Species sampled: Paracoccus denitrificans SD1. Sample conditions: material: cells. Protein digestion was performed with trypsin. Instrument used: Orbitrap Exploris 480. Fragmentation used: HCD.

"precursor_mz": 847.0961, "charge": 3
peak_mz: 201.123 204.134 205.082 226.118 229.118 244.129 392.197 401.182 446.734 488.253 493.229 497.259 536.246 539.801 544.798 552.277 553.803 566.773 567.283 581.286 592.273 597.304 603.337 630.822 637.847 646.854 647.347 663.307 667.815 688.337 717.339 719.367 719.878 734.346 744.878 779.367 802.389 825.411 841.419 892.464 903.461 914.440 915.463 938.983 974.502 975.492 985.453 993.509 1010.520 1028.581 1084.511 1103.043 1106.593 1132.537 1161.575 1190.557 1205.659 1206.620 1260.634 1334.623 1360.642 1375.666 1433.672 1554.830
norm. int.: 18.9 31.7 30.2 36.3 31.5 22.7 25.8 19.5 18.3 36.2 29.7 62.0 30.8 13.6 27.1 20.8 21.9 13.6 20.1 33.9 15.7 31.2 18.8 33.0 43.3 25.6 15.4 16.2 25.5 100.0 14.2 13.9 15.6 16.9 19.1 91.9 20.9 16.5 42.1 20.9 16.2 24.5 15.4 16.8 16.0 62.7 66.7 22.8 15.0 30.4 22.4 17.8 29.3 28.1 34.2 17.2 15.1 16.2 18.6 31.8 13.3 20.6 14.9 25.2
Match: RLHALEGDTIVSYVHNAAAEGMGK
Chance of being right: 99%
PTMs: none
Explained intensity: 51%
Order not fixed by the main ion series: R1-D8, H15-N16, A19-E20, G23-K24
Fragment ions: 204.134: y2, 392.197: y4, 592.273: y6, 663.307: y7, 734.346: y8, 985.453: y10, 493.229: y10^2+, 1084.511: y11, 1334.623: y13, 667.815: y13^2+, 1433.672: y14, 717.339: y14^2+, 892.464: b8, 446.734: b8^2+, 993.509: b9, 497.259: b9^2+, 1106.593: b10, 553.803: b10^2+, 1205.659: b11, 603.337: b11^2+, 646.854: b12^2+, 1554.830: b14, 903.461: b16^2+, 938.983: b17^2+, 974.502: b18^2+, 1103.043: b21^2+, 975.492: b9-18, 488.253: b9-18^2+, 544.798: b10-18^2+, 637.847: b12-18^2+, 719.367: b13-18^2+, 719.878: b13-17^2+, 841.419: precursor-17^3+